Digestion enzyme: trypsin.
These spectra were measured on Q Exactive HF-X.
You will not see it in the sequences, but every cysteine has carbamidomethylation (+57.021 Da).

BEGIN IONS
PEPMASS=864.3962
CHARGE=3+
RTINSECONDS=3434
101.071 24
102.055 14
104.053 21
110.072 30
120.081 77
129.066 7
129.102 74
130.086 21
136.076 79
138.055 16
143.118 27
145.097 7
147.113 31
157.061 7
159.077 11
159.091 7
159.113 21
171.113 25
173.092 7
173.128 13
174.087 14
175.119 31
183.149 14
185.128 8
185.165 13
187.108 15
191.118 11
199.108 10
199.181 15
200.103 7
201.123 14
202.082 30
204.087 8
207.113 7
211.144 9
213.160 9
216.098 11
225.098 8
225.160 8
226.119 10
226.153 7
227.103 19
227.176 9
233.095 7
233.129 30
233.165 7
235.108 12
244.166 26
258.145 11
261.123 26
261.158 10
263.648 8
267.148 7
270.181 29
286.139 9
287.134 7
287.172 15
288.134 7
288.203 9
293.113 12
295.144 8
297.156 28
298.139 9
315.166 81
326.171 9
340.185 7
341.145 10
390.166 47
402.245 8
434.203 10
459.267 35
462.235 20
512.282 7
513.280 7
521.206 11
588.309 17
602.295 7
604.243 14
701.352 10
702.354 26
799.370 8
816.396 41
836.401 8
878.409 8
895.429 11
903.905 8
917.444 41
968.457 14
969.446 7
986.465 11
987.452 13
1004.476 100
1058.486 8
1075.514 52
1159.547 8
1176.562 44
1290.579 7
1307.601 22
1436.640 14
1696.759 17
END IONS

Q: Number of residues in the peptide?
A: Residues: 23.

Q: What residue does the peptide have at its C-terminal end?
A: Residue: arginine (R).

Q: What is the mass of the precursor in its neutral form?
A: 2590.167 Da, found by subtracting 1.00728 from the m/z and multiplying the difference by 3.

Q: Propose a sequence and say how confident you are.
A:
1) NSLFFSAQPYEMTASTNNEGNLR (confidence 0.99)

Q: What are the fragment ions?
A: 1004.476 (y9), 315.166 (b3), 136.076 (imm Y), 120.081 (imm F), 1075.514 (y10), 390.166 (internal PYE), 1176.562 (y11), 917.444 (y8), 816.396 (y7), 459.267 (y4), 175.119 (y1), 233.129 (internal PY-CO), 202.082 (b2), 297.156 (b3-H2O), 261.123 (internal PY), 702.354 (y6), 101.071 (imm Q), 1307.601 (y12), 104.053 (imm M), 462.235 (b4), 1696.759 (y15), 588.309 (y5), 287.172 (a3), 102.055 (imm E), 1436.640 (y13), 201.123 (internal SL), 174.087 (a2), 173.128 (internal SL-CO), 987.452 (y9-NH3), 235.108 (internal FS), 293.113 (internal YE), 521.206 (internal PYEM), 159.077 (internal SA), 895.429 (b8), 216.098 (internal TN), 986.465 (y9-H2O), 261.158 (internal LF), 226.119 (internal QP), 434.203 (internal FSAQ), 288.203 (y2), 298.139 (b3-NH3), 878.409 (b8-NH3), 903.905 (y16-H2O++), 799.370 (y7-NH3), 295.144 (internal FF), 1058.486 (y10-NH3), 402.245 (y3), 287.134 (internal SAQ), 200.103 (internal AQ), 267.148 (internal FF-CO), 1290.579 (y12-NH3), 173.092 (internal TA), 233.095 (internal MT), 145.097 (internal TA-CO), 233.165 (internal LF-CO), 207.113 (internal FS-CO)